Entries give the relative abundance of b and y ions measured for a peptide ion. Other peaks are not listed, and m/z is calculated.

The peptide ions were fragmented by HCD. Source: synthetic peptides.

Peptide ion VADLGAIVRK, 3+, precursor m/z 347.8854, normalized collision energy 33
147.113|4 y1+
171.113|12 b2+
258.187|4 y4++
286.140|13 b3+
293.705|3 y5++
303.214|7 y2+
322.216|10 y6++
378.758|7 y7++
402.282|27 y3+
436.272|2 y8++
471.790|1 y9++
586.404|22 y5+
643.425|100 y6+
756.509|12 y7+
871.536|4 y8+

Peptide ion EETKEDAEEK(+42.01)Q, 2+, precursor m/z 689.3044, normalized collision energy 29
147.076|100 y1+
259.092|10 b2+
317.182|70 y2+
446.225|5 y3+
616.270|3 b10++
617.278|4 b5+
646.304|3 y5+
732.305|10 b6+
803.342|13 b7+
932.384|16 b8+
1018.469|3 y8+
1061.427|29 b9+
1119.516|12 y9+
1231.532|21 b10+

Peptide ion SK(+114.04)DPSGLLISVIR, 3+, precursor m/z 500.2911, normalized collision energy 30
175.119|10 y1+
288.203|7 y2+
294.197|5 y5++
330.177|1 b2+
387.271|13 y3+
400.201|9 b7++
445.204|6 b3+
456.743|3 b8++
474.303|100 y4+
527.835|1 y10++
587.388|92 y5+
629.289|2 b5+
686.310|41 b6+
700.472|35 y6+
799.394|66 b7+
912.479|32 b8+

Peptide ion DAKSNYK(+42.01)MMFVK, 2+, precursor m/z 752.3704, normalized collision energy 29
147.113|28 y1+
187.071|4 b2+
246.181|21 y2+
315.166|6 b3+
393.250|19 y3+
402.198|13 b4+
425.209|7 b7++
490.729|8 b8++
516.241|2 b5+
524.290|16 y4+
556.249|5 b9++
629.783|1 b10++
655.331|17 y5+
659.338|72 y10++
679.305|6 b6+
694.857|46 y11++
825.436|24 y6+
849.410|8 b7+
980.451|13 b8+
988.499|21 y7+
1102.542|28 y8+
1111.491|15 b9+
1189.574|100 y9+
1258.559|14 b10+
1317.669|6 y10+
1357.628|6 b11+

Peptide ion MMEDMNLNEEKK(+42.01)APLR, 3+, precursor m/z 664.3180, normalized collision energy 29
175.119|7 y1+
263.088|26 b2+
377.750|2 y6++
385.256|28 y3+
392.131|5 b3+
442.272|2 y7++
456.293|24 y4+
507.158|4 b4+
563.814|11 y9++
620.356|11 y10++
626.398|21 y5+
677.378|20 y11++
742.898|30 y12++
754.493|12 y6+
800.412|47 y13++
864.933|100 y14++
883.536|12 y7+
930.453|42 y15++
1012.579|10 y8+
1126.621|19 y9+
1239.706|4 y10+
1353.749|3 y11+

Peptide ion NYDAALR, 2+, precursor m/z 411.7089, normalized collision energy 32
175.119|24 y1+
278.114|5 b2+
288.203|16 y2+
359.240|21 y3+
393.140|2 b3+
430.277|80 y4+
545.304|100 y5+
708.367|13 y6+

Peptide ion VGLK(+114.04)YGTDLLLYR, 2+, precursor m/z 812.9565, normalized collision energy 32
157.097|1 b2+
175.119|9 y1+
270.181|2 b3+
338.182|7 y2+
451.266|8 y3+
512.319|11 b4+
564.350|5 y4+
675.382|7 b5+
677.434|15 y5+
678.370|13 y10++
734.912|4 y11++
763.422|4 y12++
792.461|7 y6+
893.509|9 y7+
950.531|68 y8+
1113.594|100 y9+
1355.732|11 y10+
1468.816|2 y11+

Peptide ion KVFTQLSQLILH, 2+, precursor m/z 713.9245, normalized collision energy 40
156.077|100 y1+
228.171|6 b2+
269.161|37 y2+
375.239|4 b3+
382.245|8 y3+
476.287|1 b4+
495.329|5 y4+
604.345|4 b5+
623.388|1 y5+
710.420|5 y6+
717.429|5 b6+
804.461|4 b7+
823.504|3 y7+
932.520|8 b8+
951.562|1 y8+
1045.604|8 b9+
1052.610|2 y9+
1158.688|2 b10+
1199.678|2 y10+

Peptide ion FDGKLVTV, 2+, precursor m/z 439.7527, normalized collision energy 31
118.086|85 y1+
219.134|100 y2+
263.103|43 b2+
448.219|18 b4+
561.303|41 b5+
616.403|45 y6+
660.372|33 b6+
731.430|44 y7+
761.419|16 b7+

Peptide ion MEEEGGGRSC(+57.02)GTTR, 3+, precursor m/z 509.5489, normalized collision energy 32
175.119|5 y1+
261.090|18 b2+
390.133|4 b3+
434.236|2 y4+
447.714|4 y8++
476.225|6 y9++
504.736|46 y10++
569.257|39 y11++
633.778|100 y12++
681.298|5 y6+
698.299|57 y13++